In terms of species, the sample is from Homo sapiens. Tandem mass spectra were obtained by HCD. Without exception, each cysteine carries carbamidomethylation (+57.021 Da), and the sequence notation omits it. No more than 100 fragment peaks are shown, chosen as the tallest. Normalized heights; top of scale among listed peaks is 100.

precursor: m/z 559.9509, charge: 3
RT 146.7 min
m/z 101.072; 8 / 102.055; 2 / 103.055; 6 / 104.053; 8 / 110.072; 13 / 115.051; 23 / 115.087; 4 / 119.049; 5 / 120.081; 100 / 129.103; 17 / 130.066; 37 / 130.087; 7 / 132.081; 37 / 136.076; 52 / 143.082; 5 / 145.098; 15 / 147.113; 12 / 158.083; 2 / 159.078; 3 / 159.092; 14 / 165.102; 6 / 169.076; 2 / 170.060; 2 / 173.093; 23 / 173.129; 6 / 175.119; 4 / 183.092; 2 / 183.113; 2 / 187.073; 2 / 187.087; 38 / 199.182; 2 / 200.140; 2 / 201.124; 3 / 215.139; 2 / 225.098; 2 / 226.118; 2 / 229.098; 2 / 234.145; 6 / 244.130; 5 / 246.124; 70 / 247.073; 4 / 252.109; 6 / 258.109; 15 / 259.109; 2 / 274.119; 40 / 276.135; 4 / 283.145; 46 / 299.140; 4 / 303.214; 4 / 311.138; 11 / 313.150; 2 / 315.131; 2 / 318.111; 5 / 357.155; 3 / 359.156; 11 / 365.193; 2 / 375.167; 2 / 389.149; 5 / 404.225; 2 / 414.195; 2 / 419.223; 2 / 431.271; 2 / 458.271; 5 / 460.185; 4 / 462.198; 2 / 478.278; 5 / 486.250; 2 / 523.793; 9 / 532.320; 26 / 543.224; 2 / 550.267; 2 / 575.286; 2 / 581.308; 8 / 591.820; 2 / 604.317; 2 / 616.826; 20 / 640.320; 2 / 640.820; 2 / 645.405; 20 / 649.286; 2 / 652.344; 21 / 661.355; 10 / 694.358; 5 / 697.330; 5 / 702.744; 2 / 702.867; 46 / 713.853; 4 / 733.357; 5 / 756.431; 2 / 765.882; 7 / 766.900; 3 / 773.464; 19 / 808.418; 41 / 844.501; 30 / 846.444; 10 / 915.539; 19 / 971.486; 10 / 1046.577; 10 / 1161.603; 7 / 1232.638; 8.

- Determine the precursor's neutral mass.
  1676.831 Da, found by subtracting 1.00728 from the m/z and multiplying the difference by 3.

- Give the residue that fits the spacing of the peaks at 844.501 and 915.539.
  Gap 71.038: alanine (A), residue mass 71.037.

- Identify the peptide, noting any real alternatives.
  SWTAADMAAQITQRK (prob. 99%)

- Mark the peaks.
  a2 246.12
y13++ 702.87
b2 274.12
y7 844.50
y4 532.32
y12++ 652.34
y11++ 616.83
y5 645.41
y8 915.54
y6 773.46
y1-H2O 129.10
int(AAD) 258.11
imm(W) 159.09
y1 147.11
int(TAAD) 359.16
y9 1046.58
y9++ 523.79
y10++ 581.31
imm(M) 104.05
y11 1232.64
imm(Q) 101.07
y1-NH3 130.09
y10 1161.60
int(ADM) 318.11
int(TAA) 244.13
y8++ 458.27
int(AADM) 389.15
y13-NH3++ 694.36
y2 303.21
b3-H2O 357.16
y3 431.27
int(TAA-H2O) 226.12
y6-NH3 756.43
b3 375.17

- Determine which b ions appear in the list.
  b2 and b3.

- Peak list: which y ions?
  y1, y2, y3, y4, y5, y6, y7, y8, y9, y10, y11, y12 and y13.

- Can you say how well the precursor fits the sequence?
  m/z calculated: 559.9508. Resulting error: +0.3 ppm.

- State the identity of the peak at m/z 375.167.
  m/z 375.167 is labelled b3, which refers to the first 3 residues (SWT), charge 1+.